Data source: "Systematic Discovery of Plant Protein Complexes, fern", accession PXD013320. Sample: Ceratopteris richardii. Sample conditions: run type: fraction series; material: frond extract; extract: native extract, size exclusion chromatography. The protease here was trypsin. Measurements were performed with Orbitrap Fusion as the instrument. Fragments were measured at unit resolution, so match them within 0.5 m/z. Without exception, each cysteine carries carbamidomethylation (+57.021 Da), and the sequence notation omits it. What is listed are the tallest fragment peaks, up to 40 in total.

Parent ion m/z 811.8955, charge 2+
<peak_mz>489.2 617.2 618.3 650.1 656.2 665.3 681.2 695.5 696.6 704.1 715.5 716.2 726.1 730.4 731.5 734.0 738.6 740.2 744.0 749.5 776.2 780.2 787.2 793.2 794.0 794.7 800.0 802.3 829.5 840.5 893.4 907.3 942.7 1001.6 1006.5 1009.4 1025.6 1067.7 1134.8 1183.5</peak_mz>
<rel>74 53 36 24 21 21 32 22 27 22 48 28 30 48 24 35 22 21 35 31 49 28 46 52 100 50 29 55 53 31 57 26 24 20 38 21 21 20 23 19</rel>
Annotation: {"489.2": "y4+", "617.2": "y5+", "730.4": "y6+", "829.5": "y7+", "942.7": "y8+", "681.2": "b6+", "893.4": "b8+", "1006.5": "b9+", "1134.8": "b10+", "731.5": "y6+ M+1"}
Best hit: VYDGDMIVLQGQER
Certainty: good, 90%
Theoretical neutral mass: 1621.7770 Da; Precursor error: -0.3 ppm; Cleavages seen: 5 of 13; Observed mass: 1621.776 Da; Residues whose order the peaks leave open: V1-M6, G11-R14